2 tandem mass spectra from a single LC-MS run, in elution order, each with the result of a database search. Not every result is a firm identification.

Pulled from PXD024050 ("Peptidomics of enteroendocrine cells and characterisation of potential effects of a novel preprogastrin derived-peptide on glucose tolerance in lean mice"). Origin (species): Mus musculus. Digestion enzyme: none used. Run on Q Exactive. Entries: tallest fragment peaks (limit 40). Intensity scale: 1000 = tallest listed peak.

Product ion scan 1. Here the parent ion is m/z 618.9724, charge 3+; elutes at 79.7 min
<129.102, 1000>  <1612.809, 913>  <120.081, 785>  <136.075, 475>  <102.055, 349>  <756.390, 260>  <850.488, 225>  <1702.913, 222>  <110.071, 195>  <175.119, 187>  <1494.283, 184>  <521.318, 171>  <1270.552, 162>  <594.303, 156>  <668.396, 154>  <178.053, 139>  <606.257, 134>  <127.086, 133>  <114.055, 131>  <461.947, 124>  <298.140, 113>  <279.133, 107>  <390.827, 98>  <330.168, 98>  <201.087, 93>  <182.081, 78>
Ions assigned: 175.119 is y1, 521.318 is y4, 668.396 is y5, 756.390 is y12(2+), 1612.809 is y13, 114.055 is b1, 102.055 is immonium E, 120.081 is immonium F
Peptide candidates:
#1 [Acetyl]-AETEERSLDNFFAKR, strong

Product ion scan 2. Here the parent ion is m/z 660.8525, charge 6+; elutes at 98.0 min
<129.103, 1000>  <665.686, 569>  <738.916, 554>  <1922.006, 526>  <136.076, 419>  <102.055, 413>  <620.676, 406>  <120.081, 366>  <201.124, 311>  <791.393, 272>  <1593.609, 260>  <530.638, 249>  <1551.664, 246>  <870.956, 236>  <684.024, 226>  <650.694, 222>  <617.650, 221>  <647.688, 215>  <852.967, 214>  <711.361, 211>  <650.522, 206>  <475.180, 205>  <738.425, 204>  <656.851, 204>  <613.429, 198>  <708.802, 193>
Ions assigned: -
Peptide candidates: none found